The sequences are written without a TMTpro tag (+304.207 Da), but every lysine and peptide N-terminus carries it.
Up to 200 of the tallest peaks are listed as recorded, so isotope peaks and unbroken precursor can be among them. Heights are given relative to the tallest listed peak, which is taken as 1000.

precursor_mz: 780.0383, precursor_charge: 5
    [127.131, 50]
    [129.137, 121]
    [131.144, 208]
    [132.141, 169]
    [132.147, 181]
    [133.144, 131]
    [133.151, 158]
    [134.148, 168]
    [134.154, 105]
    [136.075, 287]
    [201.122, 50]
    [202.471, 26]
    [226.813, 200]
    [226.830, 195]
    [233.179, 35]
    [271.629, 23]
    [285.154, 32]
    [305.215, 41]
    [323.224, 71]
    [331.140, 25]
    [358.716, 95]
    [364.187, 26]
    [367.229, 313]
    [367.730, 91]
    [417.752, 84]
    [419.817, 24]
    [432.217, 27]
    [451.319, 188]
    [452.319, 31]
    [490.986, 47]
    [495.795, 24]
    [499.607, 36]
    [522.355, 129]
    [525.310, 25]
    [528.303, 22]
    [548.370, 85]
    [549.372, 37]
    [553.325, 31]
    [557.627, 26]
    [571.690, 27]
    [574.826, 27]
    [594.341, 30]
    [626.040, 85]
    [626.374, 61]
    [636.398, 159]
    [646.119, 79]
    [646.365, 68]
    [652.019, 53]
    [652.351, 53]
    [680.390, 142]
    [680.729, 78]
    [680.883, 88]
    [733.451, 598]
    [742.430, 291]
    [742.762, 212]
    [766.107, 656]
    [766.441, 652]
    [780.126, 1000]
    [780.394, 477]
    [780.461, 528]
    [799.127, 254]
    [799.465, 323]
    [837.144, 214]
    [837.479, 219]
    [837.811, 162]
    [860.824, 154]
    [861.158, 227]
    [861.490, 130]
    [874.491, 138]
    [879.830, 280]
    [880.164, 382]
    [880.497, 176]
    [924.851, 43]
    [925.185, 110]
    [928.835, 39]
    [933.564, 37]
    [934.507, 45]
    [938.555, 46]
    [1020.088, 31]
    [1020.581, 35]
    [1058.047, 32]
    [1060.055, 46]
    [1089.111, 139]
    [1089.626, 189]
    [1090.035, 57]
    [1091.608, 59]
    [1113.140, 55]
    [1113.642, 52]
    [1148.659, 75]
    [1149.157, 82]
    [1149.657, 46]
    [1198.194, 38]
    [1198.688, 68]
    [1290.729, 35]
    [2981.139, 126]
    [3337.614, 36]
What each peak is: y1 +K 451.319 | y2 +A 522.355 | y3 +N 636.398 | y4 +P 733.451 | y4++ 367.229 | y5++ +T 417.752 | y6 +V 933.564 | b5+++ 490.986 | b7+++ +QN 571.690 | b8++ +Y 938.555 | b8+++ 626.040 | b9++ +Y 1020.088 | b9+++ 680.390 | b11++ +SV 1113.140 | b11+++ 742.430 | b12++ +A 1148.659 | b12+++ 766.107 | b13++ +V 1198.194 | b13+++ 799.127 | b14+++ +N 837.144 | b15++ +A 1290.729 | b15+++ 860.824 | b16+++ +G 879.830 | y4-NH3++ 358.716 | internal-VT 201.122 | internal-AVN 285.154 | internal-YVT 364.187 | imm Y 136.075 | intact tag 305.215 | tag reporter 127.131 | tag reporter 129.137 | tag reporter 131.144 | tag reporter 132.141 | tag reporter 132.147 | tag reporter 133.144 | tag reporter 133.151 | tag reporter 134.148 | tag reporter 134.154 | y4++ isotope 367.730 | y1 isotope 452.319 | b8+++ isotope 626.374 | b9+++ isotope 680.729 | b11+++ isotope 742.762 | b12+++ isotope 766.441 | b13+++ isotope 799.465 | b14+++ isotope 837.479 | b14+++ 2nd isotope 837.811 | b15+++ isotope 861.158 | b15+++ 2nd isotope 861.490 | b16+++ isotope 880.164 | b16+++ 2nd isotope 880.497 | b9++ isotope 1020.581 | b11++ isotope 1113.642 | b12++ isotope 1149.157 | b12++ 2nd isotope 1149.657 | b13++ isotope 1198.688
First choice: SKVKDQNYYSVAVNAGYYVTPNAK, 0.99
Molecular formula: C153[13C]28H283N35[15N]8O50; Mass error: -1.9 ppm; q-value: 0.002; Order not fixed by the main ion series: S1-D5, Q6-N7, S10-V11

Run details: Proteins were digested with trypsin. The measurements were made on Orbitrap Fusion Lumos.